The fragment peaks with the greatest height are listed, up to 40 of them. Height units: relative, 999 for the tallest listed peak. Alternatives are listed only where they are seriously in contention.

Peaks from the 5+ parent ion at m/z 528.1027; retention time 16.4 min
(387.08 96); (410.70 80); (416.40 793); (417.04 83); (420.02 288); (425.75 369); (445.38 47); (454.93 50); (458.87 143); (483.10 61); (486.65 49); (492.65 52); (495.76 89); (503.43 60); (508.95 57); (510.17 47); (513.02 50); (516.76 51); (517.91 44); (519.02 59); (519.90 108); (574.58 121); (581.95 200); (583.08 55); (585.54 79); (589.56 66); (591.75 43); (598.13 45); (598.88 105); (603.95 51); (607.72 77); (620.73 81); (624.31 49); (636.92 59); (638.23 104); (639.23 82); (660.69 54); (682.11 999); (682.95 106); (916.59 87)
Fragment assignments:
503.43,y4
916.59,y8
458.87,y8^2+
581.95,y10^2+
682.11,y12^2+
425.75,b12^3+
574.58,b16^3+
638.23,b12^2+ or y11^2+
Peptide call: SAIKKPNPKNPVSLFVPNSDKEVK
Assignment confidence: 90%
Molecular formula: C119H198N32O35
Theoretical neutral mass: 2635.4697 Da
Precursor error: +2.8 ppm
Intensity explained: 41%
Bonds covered: 4 of 23
Protein match: Large ribosomal subunit protein uL3 (rplC, Q4AAE0)
Residues: 205-228
Protein's organism: Mesomycoplasma hyopneumoniae
Neutral mass: 2635.477 Da
Order not fixed by the main ion series: S1-V12, S13-L14, F15-V16, P17-D20, K21-K24

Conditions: The study covers Mesomycoplasma hyopneumoniae J and Mesomycoplasma hyopneumoniae 7448. Experimental condition: strain: 7448; treatment: control (no stress). Peptides were produced with trypsin as the protease. The spectra come from LTQ Orbitrap Elite, and fragmentation was by CID. The fragment scans are low resolution (about ±0.5 m/z).